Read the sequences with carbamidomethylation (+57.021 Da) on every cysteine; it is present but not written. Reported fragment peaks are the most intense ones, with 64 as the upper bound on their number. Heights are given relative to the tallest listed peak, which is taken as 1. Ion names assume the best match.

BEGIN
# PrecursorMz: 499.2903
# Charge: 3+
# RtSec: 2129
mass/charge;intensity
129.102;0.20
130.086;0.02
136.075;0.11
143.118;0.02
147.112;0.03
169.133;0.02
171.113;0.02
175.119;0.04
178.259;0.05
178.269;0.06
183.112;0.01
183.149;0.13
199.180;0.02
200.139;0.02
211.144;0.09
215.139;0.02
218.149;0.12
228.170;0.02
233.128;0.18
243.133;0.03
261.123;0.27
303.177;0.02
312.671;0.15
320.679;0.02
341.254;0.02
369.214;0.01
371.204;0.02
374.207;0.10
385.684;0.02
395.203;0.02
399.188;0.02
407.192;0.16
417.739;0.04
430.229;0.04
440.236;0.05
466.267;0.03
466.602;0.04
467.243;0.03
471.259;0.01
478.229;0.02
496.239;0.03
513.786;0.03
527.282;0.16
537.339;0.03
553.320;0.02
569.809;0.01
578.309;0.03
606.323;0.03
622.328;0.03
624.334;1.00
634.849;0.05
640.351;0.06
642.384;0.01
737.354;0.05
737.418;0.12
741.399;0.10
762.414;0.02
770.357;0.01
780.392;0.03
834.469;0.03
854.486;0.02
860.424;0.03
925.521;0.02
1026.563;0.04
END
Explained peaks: y1+ at 175.119 | y2+ at 303.177 | y3+ at 440.236 | y4+ at 553.320 | y5+ at 640.351 | y5++ at 320.679 | y6+ at 741.399 | y6++ at 371.204 | y7+ at 854.486 | y8+ at 925.521 | y9+ at 1026.563 | y9++ at 513.786 | y10++ at 578.309 | y11++ at 634.849 | y12+++ at 466.267 | b2+ at 228.170 | b3+ at 341.254 | b6+ at 642.384 | b2-NH3+ at 211.144 | y12+++ iso1 at 466.602
Best hit: VKIETALTSLHQR
Confidence: 99%
Mods: none
Molecular formula: C65H114N20O20
Calculated mass: 1494.8518 Da
Precursor mass error: -1.8 ppm
Explained intensity: 17%
Protein: Neuronal pentraxin 1 (NPTX1, A0A8I5R531)
Location: 199-211
Precursor neutral mass: 1494.849 Da
Order not shown by the fragments: none
Likely also present: YPIPPPDAK, charge 2, m/z 499.27; its peaks: y1+ at 147.112 | y2+ at 218.149 | b2+ at 261.123 | b3+ at 374.207 | y4+ at 430.229 | b4+ at 471.259 | y5+ at 527.282 | y6+ at 624.334 | y7+ at 737.418 | b7+ at 780.392 | y8+ at 834.469

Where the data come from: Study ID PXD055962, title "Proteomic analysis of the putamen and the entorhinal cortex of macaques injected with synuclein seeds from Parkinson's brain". Sample conditions: organism: Papio (baboon). The proteins underwent trypsin digestion. Instrument and fragmentation method: Orbitrap Fusion Lumos, HCD.